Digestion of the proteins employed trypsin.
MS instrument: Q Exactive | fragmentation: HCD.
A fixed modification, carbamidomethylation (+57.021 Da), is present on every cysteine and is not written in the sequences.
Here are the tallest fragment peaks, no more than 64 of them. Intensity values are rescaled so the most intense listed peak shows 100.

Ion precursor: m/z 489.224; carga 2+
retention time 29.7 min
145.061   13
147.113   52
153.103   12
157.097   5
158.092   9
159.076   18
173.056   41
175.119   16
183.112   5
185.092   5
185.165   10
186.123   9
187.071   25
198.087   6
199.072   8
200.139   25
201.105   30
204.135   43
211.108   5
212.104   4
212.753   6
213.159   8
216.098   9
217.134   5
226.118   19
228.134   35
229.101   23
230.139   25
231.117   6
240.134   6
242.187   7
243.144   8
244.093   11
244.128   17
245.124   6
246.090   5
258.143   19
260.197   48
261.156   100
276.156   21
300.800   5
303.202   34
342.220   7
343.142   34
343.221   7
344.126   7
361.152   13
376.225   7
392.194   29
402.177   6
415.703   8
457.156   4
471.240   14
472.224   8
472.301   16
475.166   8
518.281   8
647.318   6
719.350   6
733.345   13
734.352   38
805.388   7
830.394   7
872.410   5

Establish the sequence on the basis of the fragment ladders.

Taking the precursor at m/z 489.224 with its charge of 2+, we get a neutral mass of 976.433 Da.

y series | from C-terminus | start H2O + H+ (19.018):
y1 147.113: +128.095 = K
y2 260.197: +113.084 = L/I
y4 518.281: +258.084 = tentatively E + E
y5 647.318: +129.037 = E
y6 734.352: +87.034 = S
y7 805.388: +71.036 = A
Beyond the last y ion, up to the whole peptide (MH+): 172.05 = a gap consistent with D + G

The b ladder begins at 1.007 (a proton) and is read from the N-terminus:
b2 173.056: +172.049 = a gap consistent with D + G
b3 244.093: +71.037 = A

These steps get as far as [172.049 Da]ASE[258.084 Da]LK, leaving the gaps open. I and L are not distinguished.

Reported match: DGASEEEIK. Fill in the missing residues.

172.049 = DG (calculated 172.048)
258.084 = EE (calculated 258.085)
Whole peptide: calculated 976.435 Da, measured 976.433.

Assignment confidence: firm
Fragment ions:
mz,ion
145.061,a2
147.113,y1
173.056,b2
216.098,a3
242.187,y2-H2O
244.093,b3
260.197,y2
475.166,int. SEEE
518.281,y4
647.318,y5
734.352,y6
805.388,y7